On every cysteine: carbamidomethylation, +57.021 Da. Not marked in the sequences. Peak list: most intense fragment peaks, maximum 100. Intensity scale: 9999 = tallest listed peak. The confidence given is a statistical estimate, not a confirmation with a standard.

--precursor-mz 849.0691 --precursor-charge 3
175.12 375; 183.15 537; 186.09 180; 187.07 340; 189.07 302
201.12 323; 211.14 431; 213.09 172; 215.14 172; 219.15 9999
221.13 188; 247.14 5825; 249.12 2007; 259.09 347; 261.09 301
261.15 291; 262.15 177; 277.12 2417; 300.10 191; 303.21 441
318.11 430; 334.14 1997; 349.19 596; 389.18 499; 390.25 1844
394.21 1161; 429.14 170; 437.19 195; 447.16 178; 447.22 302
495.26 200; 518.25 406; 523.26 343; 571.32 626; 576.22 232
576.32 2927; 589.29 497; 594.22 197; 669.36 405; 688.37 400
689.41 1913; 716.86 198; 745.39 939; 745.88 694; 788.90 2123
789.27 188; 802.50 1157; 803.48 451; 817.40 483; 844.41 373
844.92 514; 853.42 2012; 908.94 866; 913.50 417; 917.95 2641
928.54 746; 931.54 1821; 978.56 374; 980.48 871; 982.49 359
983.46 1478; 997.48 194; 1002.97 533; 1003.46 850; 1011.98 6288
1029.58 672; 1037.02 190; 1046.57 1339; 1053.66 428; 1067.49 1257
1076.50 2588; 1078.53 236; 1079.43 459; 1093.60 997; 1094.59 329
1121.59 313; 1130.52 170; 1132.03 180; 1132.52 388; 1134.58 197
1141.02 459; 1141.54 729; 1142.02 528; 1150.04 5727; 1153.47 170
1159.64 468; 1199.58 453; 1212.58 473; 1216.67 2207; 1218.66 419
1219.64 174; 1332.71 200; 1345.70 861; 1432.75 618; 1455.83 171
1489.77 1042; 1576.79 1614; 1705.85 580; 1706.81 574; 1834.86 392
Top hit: FVFEGMEESGSEGLDELLWSRK (0.99)
PTMs: none; Mass error: +0.5 ppm; Bonds covered: 20 of 21; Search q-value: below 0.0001; Protein match: Peptidase M20 dimerisation domain-containing protein (A0A7M7HCK2); Species: Nasonia vitripennis; Measured neutral mass: 2544.185 Da
Peak annotations: 187.07 -> int EG, 189.07 -> int GM, 219.15 -> a2, 247.14 -> b2, 249.12 -> int FE-CO, 259.09 -> int EE, 261.09 -> int ME, 277.12 -> int FE, 300.10 -> int EGM-H2O, 303.21 -> y2, 318.11 -> int EGM, 334.14 -> int FEG, 390.25 -> y3, 394.21 -> b3, 447.16 -> int EGME, 495.26 -> a4, 523.26 -> b4, 571.32 -> y9-H2O++, 576.32 -> y4, 689.41 -> y5, 716.86 -> y12++, 745.39 -> y13++, 788.90 -> y14++, 802.50 -> y6, 844.41 -> y15-H2O++, 844.92 -> y15-NH3++, 853.42 -> y15++, 908.94 -> y16-H2O++, 917.95 -> y16++, 931.54 -> y7, 983.46 -> y17++, 1002.97 -> y18-H2O++, 1003.46 -> y18-NH3++, 1011.98 -> y18++, 1046.57 -> y8, 1067.49 -> y19-H2O++, 1076.50 -> y19++, 1141.02 -> y20-H2O++, 1150.04 -> y20++, 1159.64 -> y9, 1199.58 -> y21++, 1216.67 -> y10, 1345.70 -> y11, 1432.75 -> y12, 1489.77 -> y13, 1576.79 -> y14, 1705.85 -> y15, 1834.86 -> y16

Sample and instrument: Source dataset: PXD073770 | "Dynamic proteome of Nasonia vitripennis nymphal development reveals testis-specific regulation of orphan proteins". The sample was taken from Nasonia vitripennis. The proteins were cleaved with trypsin. Instrument used: Q Exactive HF.